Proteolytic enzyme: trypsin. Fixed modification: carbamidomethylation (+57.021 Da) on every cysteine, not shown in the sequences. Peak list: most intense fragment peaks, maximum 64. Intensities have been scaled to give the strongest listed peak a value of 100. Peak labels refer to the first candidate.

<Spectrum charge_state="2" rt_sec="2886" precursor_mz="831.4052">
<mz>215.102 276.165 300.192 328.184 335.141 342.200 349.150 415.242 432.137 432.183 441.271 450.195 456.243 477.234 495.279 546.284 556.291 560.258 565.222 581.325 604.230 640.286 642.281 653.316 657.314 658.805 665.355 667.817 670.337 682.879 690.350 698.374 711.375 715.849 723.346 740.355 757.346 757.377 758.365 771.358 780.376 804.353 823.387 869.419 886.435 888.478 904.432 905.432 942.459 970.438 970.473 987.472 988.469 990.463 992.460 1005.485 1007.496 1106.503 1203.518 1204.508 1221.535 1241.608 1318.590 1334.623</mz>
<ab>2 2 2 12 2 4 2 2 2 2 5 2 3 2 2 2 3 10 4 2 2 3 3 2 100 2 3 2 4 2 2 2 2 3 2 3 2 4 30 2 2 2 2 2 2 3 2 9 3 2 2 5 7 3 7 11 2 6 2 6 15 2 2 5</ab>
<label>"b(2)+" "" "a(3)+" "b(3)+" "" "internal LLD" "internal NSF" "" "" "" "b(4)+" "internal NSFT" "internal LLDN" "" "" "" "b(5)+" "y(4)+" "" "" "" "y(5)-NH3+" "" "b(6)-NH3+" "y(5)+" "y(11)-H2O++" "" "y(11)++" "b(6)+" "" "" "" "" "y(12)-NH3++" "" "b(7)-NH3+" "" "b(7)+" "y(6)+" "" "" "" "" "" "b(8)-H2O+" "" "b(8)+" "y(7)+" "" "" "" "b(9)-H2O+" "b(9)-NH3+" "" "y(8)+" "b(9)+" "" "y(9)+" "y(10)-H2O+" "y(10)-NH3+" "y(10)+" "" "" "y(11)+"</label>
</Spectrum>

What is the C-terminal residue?
R, arginine.

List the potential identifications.
1) DVLLDNSFTPPCQR [99%]

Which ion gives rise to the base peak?
The identity of the m/z 657.314 peak is y(5)+: the last 5 residues (PPCQR), charge 1+.

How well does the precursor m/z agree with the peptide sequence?
From the calculated m/z, 831.4012, an error of +4.8 ppm follows.

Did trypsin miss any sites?
It has none.